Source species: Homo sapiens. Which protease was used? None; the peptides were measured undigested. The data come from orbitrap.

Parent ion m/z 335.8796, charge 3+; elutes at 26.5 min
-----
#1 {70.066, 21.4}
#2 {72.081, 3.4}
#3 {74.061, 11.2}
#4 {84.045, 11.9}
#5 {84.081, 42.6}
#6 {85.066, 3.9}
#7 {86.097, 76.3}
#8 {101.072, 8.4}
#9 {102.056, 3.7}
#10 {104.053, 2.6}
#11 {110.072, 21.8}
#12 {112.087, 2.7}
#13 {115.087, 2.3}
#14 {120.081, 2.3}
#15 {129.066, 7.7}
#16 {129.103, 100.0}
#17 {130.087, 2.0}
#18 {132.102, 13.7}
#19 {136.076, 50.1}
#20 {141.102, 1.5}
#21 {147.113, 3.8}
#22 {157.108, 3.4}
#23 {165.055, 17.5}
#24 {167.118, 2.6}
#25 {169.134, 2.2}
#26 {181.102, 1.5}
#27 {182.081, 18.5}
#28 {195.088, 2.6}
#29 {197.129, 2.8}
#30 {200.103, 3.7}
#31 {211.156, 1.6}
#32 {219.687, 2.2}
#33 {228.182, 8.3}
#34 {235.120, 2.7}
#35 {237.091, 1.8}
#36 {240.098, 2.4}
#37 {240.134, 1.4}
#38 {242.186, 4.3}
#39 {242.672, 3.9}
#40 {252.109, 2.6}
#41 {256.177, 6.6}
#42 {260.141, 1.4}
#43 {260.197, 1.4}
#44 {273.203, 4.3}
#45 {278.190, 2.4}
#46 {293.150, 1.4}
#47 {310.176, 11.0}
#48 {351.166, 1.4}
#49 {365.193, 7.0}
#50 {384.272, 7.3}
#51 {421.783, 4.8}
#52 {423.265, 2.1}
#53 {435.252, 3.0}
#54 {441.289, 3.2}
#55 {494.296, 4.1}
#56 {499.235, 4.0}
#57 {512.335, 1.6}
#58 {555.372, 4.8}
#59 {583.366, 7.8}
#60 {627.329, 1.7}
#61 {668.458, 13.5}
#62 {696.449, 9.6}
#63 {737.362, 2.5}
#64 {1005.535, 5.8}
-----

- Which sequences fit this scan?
    RVKGAALKY, secure, 99%

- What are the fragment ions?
  y(1) 182.081
y(2) 310.176
y(3) 423.265
y(4) 494.296
b(2) 256.177
b(3) 384.272
b(4) 441.289
b(5) 512.335
b(6) 583.366
b(7) 696.449
y(2)-NH3 293.150
b(2)-NH3++ 120.081
a(2) 228.182
a(6) 555.372
a(7) 668.458
internal-GAA 200.103
imm. V 72.081
imm. K-NH3 84.081
imm. L/I 86.097
imm. R-NH3 112.087
imm. Y 136.076

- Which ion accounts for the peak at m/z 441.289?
  m/z 441.289 corresponds to b(4), i.e. the first 4 residues (RVKG), charge 1+.

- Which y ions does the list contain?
  y1, y2, y3 and y4.

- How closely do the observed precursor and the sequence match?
  The m/z should be 335.8783 in theory, so the error is +3.8 ppm.

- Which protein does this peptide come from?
  Dedicator of cytokinesis protein 1 (DOCK1, Q14185), residues 792 to 800.